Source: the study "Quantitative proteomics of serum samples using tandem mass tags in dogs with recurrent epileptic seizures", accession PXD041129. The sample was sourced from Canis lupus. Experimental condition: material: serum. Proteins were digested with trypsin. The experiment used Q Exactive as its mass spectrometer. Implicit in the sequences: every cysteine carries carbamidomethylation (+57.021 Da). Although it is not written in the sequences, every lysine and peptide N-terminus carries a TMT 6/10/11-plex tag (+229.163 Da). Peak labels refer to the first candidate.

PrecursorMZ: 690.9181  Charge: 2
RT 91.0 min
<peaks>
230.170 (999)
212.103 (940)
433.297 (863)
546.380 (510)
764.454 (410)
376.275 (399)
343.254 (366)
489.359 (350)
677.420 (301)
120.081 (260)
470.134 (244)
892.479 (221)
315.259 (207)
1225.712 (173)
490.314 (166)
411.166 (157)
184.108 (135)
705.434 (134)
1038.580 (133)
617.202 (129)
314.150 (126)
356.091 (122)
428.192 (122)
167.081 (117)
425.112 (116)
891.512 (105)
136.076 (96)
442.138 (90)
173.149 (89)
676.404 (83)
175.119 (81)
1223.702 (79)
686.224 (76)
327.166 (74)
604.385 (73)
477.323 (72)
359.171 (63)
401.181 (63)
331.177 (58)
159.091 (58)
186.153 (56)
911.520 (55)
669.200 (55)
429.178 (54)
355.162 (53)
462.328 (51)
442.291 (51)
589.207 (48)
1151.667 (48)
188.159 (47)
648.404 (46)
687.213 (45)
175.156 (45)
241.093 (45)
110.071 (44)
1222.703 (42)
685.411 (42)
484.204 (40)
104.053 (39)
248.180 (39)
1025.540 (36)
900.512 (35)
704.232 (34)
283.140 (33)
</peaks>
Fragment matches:
tag ion 230.17
y1 376.28
b1 343.25
y2 489.36
immonium F 120.08
b5 892.48
a1 315.26
y4 705.43
y6 1038.58
y5 891.51
b3 676.40
y3 604.39
immonium W 159.09
a2 462.33
a3 648.40
Call: LFWTDLK
Estimated probability: 0.99
Formula: C62[13C]8H107N11[15N]2O15; Calculated mass: 1379.8219 Da; Mass error: -0.2 ppm; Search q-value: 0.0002; Measured neutral mass: 1379.822 Da; Residues the ladder does not order: none